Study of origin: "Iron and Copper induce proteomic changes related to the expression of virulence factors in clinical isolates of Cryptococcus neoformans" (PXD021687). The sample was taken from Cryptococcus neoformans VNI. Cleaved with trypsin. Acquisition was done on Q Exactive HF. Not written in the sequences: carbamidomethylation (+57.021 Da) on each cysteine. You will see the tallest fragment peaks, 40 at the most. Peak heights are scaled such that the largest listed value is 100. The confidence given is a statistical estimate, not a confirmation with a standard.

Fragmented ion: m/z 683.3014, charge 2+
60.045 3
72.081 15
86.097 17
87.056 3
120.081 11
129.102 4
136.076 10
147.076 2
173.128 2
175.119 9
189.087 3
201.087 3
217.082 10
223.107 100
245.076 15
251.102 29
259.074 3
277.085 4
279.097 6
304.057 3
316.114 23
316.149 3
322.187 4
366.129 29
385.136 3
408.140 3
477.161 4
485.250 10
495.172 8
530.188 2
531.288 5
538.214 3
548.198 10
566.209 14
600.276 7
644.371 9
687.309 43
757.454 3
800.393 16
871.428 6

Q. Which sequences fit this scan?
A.
  SYDEAISDYFR	0.99

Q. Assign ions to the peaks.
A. y1 at 175.119; y2 at 322.187; y3 at 485.250; y4 at 600.276; y5 at 687.309; y6 at 800.393; y7 at 871.428; b2 at 251.102; b3 at 366.129; b4 at 495.172; b5 at 566.209; b4-H2O at 477.161; b5-H2O at 548.198; a1 at 60.045; a2 at 223.107; a5 at 538.214; EA internal at 201.087; DE internal at 245.076; YD internal at 279.097; DEA internal at 316.114; YDE internal at 408.140; Imm-L/I at 86.097; Imm-F at 120.081; Imm-Y at 136.076
Apparently also in the isolation window: SEVLKGENGQVFLLENLR [z=3] - b2 at 217.082; b3 at 316.149; y4 at 531.288; y5 at 644.371; y6 at 757.454